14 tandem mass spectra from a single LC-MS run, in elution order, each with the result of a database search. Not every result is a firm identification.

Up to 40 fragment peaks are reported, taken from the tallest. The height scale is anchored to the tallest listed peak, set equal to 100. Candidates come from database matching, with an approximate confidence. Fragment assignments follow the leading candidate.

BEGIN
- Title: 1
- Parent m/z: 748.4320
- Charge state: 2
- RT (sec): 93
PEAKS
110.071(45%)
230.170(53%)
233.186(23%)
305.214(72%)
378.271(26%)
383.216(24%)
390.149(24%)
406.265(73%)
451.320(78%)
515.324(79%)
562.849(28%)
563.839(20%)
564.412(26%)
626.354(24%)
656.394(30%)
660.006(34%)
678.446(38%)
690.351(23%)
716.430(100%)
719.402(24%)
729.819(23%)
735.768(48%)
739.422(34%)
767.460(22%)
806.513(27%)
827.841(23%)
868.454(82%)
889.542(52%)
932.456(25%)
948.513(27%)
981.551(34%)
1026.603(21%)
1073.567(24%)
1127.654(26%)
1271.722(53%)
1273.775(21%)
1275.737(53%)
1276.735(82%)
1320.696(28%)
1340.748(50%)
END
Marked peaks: 110.071 (imm. H) | 305.214 (tag ion) | 378.271 (a1+) | 406.265 (b1+) | 451.320 (y1+) | 515.324 (a2+) | 564.412 (y2+) | 626.354 (b3-CH4SO+) | 678.446 (y3+) | 690.351 (b3+) | 716.430 (precursor-CH4SO++) | 739.422 (precursor-H2O++) | 806.513 (y4+) | 868.454 (b5-CH4SO+) | 889.542 (y5-CH4SO+) | 932.456 (b5+) | 981.551 (b6-CH4SO+) | 1026.603 (y6-CH4SO+) | 1073.567 (y6-NH3+)
Putative IDs:
  (tmtpro)-THM(ox)QNIK(tmtpro) (confidence 0.99)
Formula: C52[13C]14H112N14[15N]4O18S; Share of listed intensity explained: 55%

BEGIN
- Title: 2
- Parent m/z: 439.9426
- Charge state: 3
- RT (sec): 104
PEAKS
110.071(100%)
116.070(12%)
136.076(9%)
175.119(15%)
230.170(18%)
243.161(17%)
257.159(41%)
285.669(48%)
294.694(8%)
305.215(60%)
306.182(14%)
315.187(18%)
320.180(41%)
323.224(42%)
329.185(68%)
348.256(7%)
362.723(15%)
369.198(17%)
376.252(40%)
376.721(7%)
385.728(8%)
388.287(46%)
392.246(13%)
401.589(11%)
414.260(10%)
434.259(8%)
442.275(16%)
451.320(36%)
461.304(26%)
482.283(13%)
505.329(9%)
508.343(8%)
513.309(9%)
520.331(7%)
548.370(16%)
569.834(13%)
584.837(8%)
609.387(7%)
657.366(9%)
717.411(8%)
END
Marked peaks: 110.071 (imm. H) | 116.070 (y1+) | 257.159 (b2++) | 285.669 (b3++) | 305.215 (tag ion) | 320.180 (b4-H2O++) | 329.185 (b4++) | 348.256 (a1+) | 376.252 (b1+) | 376.721 (b5-H2O++) | 385.728 (b5++) | 513.309 (b2+) | 548.370 (y2+) | 657.366 (b4+)
Putative IDs:
  (tmtpro)-AHGSLK(tmtpro)P (confidence 0.98)
Formula: C47[13C]14H102N12[15N]4O15; Share of listed intensity explained: 53%

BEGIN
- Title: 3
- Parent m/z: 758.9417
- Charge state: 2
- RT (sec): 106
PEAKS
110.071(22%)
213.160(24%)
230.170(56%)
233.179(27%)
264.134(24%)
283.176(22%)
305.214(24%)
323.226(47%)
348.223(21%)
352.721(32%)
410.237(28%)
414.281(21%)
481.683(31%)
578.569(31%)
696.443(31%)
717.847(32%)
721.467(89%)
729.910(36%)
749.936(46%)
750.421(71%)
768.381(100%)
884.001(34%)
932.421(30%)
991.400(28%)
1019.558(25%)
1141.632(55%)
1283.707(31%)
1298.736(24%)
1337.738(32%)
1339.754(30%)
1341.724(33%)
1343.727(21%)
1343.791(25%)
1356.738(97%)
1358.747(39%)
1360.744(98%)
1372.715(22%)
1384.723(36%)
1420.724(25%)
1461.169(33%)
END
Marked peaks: 305.214 (tag ion) | 410.237 (y4-NH3++) | 721.467 (y3+) | 749.936 (precursor-H2O++) | 750.421 (precursor-NH3++) | 1141.632 (y7+)
Putative IDs:
  (tmtpro)-ATFGDNK(tmtpro)R (confidence 0.90)
Formula: C54[13C]14H111N15[15N]4O19; Share of listed intensity explained: 20%

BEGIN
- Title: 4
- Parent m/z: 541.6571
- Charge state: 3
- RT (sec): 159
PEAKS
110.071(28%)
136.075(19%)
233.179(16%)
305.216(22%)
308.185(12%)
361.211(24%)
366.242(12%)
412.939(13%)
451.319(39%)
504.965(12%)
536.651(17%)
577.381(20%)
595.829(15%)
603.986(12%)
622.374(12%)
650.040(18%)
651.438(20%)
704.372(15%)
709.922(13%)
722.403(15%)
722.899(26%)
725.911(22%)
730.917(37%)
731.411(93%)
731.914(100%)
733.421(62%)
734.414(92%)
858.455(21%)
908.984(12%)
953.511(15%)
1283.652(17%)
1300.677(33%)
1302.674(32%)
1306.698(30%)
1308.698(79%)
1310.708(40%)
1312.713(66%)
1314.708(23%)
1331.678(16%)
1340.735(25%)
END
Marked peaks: 305.216 (tag ion) | 366.242 (y4-NH3++) | 451.319 (y1+) | 651.438 (y3+) | 704.372 (b3-NH3+) | 858.455 (b5-NH3+)
Putative IDs:
  (tmtpro)-MERPGPSLK(tmtpro) (confidence 0.90)
Formula: C59[13C]14H125N15[15N]4O19S; Share of listed intensity explained: 11%

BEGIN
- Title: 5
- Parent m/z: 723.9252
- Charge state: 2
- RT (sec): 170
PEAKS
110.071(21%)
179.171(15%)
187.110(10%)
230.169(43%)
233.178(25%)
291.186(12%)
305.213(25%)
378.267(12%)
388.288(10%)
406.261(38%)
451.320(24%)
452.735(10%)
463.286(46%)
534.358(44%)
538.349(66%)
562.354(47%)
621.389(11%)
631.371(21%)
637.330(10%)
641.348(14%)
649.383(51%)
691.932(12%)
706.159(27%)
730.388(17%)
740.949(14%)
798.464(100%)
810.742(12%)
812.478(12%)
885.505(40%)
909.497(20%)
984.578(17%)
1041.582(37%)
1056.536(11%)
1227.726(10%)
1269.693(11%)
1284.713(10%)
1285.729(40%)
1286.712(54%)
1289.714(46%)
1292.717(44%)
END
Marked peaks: 305.213 (tag ion) | 378.267 (a1+) | 406.261 (b1+) | 451.320 (y1+) | 463.286 (b2+) | 534.358 (a3+) | 538.349 (y2+) | 562.354 (b3+) | 621.389 (a4+) | 631.371 (b4-H2O+) | 649.383 (b4+) | 798.464 (y4+) | 885.505 (y5+) | 909.497 (b6+) | 984.578 (y6+) | 1041.582 (y7+)
Putative IDs:
  (tmtpro)-TGVSPYSK(tmtpro) (confidence 0.99)
Formula: C53[13C]14H109N11[15N]4O19; Share of listed intensity explained: 55%

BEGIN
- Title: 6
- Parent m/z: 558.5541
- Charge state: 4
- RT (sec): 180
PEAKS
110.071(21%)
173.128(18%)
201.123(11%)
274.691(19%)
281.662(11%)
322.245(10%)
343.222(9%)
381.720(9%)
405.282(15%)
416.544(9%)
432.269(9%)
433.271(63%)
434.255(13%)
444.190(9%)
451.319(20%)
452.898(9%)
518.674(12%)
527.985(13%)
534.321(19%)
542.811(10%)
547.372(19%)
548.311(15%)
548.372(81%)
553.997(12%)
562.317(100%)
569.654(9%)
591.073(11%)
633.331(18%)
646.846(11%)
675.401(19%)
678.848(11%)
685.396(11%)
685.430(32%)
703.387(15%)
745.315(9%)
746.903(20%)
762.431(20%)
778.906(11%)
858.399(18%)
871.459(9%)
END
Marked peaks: 110.071 (imm. H) | 173.128 (internal IS-CO) | 201.123 (internal IS) | 274.691 (y2++) | 343.222 (y3++) | 405.282 (a1+) | 433.271 (b1+) | 451.319 (y1+) | 452.898 (y8+++) | 534.321 (a2+) | 548.311 (y6++) | 548.372 (y2+) | 562.317 (b2+) | 646.846 (y8-CH4SO++) | 675.401 (b3+) | 678.848 (y8++) | 685.430 (y3+) | 746.903 (y10-CH4SO++) | 762.431 (b4+) | 778.906 (y10++)
Putative IDs:
  (tmtpro)-QEISIM(ox)NC(cam)LHHPK(tmtpro) (confidence 0.99)
Formula: C84[13C]14H161N23[15N]4O27S2; Share of listed intensity explained: 69%

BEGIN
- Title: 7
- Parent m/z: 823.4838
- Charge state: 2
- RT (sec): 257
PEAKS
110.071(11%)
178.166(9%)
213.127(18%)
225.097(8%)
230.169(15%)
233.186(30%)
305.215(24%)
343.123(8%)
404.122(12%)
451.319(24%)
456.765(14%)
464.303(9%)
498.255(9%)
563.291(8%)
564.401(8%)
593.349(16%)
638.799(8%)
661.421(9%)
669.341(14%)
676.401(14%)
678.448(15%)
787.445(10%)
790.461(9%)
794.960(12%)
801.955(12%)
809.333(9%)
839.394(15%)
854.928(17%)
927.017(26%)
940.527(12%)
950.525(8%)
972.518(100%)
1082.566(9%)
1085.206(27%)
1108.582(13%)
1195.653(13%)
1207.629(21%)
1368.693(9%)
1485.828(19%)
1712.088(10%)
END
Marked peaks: 305.215 (tag ion) | 451.319 (y1+) | 564.401 (y2+) | 661.421 (y3-NH3+) | 678.448 (y3+) | 1082.566 (b8+) | 1195.653 (b9+)
Putative IDs:
  (tmtpro)-STSSTSLNLK(tmtpro) (confidence 0.90)
Formula: C58[13C]14H126N14[15N]4O24; Share of listed intensity explained: 16%

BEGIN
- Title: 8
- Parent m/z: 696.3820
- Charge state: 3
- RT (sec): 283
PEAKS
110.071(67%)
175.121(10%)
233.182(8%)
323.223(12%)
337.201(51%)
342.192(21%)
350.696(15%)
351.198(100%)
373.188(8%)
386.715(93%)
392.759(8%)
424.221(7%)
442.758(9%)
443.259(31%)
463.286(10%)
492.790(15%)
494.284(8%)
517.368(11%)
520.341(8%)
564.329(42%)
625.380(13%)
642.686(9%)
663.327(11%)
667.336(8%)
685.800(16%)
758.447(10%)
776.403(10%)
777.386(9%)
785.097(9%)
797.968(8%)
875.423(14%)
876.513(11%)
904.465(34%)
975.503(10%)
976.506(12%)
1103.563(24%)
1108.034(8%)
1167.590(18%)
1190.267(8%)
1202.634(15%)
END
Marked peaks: 110.071 (imm. H) | 175.121 (y1+) | 342.192 (b4-H2O++) | 351.198 (b4++) | 373.188 (y4-NH3+) | 386.715 (b5++) | 443.259 (b6++) | 463.286 (b2+) | 492.790 (b7++) | 564.329 (b3+) | 663.327 (y6+) | 776.403 (y7+) | 904.465 (y8+) | 975.503 (y9+) | 976.506 (y9+ M+1) | 1103.563 (y10+) | 1202.634 (y11+)
Putative IDs:
  (tmtpro)-SATHALVQAQLIC(cam)SGAR (confidence 0.99)
Formula: C82[13C]7H152N26[15N]2O27S; Share of listed intensity explained: 65%

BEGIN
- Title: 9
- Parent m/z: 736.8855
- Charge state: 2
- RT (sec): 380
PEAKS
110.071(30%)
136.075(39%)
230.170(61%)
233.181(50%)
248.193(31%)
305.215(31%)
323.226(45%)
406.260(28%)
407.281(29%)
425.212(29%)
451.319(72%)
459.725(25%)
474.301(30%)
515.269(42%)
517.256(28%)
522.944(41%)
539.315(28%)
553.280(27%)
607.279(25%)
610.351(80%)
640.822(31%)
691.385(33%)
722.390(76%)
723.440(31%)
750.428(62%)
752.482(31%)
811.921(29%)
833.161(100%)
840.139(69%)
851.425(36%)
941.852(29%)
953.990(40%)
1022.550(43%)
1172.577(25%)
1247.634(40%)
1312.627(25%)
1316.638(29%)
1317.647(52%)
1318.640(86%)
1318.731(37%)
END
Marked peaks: 136.075 (imm. Y) | 305.215 (tag ion) | 474.301 (y4+) | 691.385 (y6-NH3+)
Putative IDs:
  (tmtpro)-NWC(cam)AYVVTR (confidence 0.60)

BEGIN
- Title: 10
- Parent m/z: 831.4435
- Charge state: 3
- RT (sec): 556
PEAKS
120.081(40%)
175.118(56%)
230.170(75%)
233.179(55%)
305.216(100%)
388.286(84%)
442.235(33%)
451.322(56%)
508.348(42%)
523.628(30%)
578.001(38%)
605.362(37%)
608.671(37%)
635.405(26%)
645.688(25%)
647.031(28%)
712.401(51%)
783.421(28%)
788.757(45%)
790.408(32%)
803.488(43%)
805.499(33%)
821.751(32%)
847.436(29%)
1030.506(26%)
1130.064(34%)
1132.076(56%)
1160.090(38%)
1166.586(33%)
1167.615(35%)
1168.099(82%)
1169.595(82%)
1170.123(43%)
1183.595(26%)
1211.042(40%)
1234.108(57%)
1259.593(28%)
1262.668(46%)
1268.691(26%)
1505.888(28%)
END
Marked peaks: 120.081 (imm. F) | 305.216 (tag ion) | 451.322 (y1+) | 712.401 (y9++)
Putative IDs:
  (tmtpro)-TFGSGEADC(cam)GLRPLFEK(tmtpro) (confidence 0.60)

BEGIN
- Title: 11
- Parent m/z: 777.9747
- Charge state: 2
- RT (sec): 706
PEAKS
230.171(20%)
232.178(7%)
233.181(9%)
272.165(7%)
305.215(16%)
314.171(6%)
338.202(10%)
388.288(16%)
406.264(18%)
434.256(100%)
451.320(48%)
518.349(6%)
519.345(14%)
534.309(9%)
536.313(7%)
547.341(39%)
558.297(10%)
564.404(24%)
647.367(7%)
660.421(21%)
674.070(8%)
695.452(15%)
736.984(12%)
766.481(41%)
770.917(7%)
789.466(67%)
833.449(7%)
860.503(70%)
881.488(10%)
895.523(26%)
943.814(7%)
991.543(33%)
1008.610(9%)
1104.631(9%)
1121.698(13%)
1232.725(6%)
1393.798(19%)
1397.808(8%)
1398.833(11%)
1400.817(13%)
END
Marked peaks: 305.215 (tag ion) | 314.171 (internal IEA) | 406.264 (a1+) | 434.256 (b1+) | 451.320 (y1+) | 519.345 (a2+) | 547.341 (b2+) | 564.404 (y2+) | 660.421 (b3+) | 695.452 (y3+) | 766.481 (y4+) | 789.466 (b4+) | 860.503 (b5+) | 895.523 (y5+) | 991.543 (b6+) | 1008.610 (y6+) | 1104.631 (b7+) | 1121.698 (y7+)
Putative IDs:
  (tmtpro)-EIIEAMLK(tmtpro) (confidence 0.99)
Formula: C58[13C]14H125N11[15N]4O19S; Share of listed intensity explained: 73%

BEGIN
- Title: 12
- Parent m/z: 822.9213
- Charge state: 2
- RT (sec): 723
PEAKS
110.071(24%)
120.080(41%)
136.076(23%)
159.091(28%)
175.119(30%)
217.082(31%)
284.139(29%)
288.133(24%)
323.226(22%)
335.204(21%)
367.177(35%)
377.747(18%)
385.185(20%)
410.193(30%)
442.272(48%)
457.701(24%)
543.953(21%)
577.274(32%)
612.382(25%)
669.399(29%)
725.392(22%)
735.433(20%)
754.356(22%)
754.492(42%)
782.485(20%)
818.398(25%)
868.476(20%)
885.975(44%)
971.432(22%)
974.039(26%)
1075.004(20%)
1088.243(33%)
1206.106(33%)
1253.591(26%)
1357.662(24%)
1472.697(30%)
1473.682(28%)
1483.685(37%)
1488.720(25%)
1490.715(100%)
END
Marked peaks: 120.080 (imm. F) | 159.091 (imm. W) | 175.119 (y1+) | 577.274 (y4+) | 725.392 (b3+) | 1253.591 (y9+)
Putative IDs:
  (tmtpro)-SWFLTEWSER (confidence 0.90)
Formula: C71[13C]7H110N16[15N]2O21; Share of listed intensity explained: 15%

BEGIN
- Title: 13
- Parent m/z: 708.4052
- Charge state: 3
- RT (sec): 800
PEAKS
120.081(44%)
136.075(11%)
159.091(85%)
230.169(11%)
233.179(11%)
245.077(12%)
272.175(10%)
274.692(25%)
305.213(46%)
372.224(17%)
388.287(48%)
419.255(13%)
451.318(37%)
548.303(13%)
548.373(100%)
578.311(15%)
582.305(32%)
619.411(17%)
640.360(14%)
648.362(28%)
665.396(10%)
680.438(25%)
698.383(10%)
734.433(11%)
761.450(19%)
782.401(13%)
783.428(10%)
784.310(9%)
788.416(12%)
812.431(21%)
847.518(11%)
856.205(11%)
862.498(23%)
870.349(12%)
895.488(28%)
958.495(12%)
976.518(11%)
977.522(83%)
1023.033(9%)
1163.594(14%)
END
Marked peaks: 159.091 (imm. W) | 274.692 (y2++) | 305.213 (tag ion) | 419.255 (b1+) | 451.318 (y1+) | 548.373 (y2+) | 619.411 (y3+) | 648.362 (b3+) | 734.433 (y4+) | 761.450 (b4+) | 847.518 (y5+) | 862.498 (b5+) | 977.522 (b6+) | 1163.594 (b7+)
Putative IDs:
  (tmtpro)-NQTLTDWLLDAPK(tmtpro) (confidence 0.99)
Formula: C84[13C]14H157N19[15N]4O28; Share of listed intensity explained: 54%

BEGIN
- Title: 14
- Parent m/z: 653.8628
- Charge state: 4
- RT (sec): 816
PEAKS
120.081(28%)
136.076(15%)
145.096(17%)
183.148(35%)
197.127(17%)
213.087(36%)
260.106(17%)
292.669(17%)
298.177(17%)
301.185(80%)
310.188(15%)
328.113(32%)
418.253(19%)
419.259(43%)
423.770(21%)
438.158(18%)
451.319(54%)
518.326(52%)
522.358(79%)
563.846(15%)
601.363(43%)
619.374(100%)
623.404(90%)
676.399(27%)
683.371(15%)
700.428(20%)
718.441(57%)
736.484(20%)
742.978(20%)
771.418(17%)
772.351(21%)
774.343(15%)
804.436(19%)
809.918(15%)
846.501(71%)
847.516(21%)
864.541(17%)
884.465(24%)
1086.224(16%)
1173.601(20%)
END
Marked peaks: 120.081 (imm. F) | 213.087 (internal PD) | 260.106 (internal MQ) | 298.177 (internal PIS) | 328.113 (internal PDD) | 419.259 (b1+) | 423.770 (y5-H2O++) | 451.319 (y1+) | 518.326 (b2+) | 522.358 (y2+) | 601.363 (b3-H2O+) | 619.374 (b3+) | 623.404 (y3+) | 700.428 (b4-H2O+) | 718.441 (b4+) | 736.484 (y4+) | 846.501 (b5+) | 847.516 (y5-NH3+) | 864.541 (y5+) | 1173.601 (b8+)
Putative IDs:
  (tmtpro)-NVTVQPDDPISFMQLTAK(tmtpro) (confidence 0.99)
Formula: C104[13C]14H192N24[15N]4O35S; Share of listed intensity explained: 66%

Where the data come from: In terms of species, the sample is from Homo sapiens. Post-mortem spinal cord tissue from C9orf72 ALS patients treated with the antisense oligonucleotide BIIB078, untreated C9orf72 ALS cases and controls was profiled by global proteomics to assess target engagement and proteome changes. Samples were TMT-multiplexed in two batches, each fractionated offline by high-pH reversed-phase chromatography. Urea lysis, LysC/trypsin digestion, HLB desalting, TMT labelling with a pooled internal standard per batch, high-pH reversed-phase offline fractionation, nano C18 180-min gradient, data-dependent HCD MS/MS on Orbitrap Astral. Sample conditions: run type: fraction series; material: spinal cord tissue; extract: high-pH reversed-phase peptide fraction; fraction: 05. enzyme=trypsin. Acquisition details: instrument Orbitrap Astral, fragmentation HCD.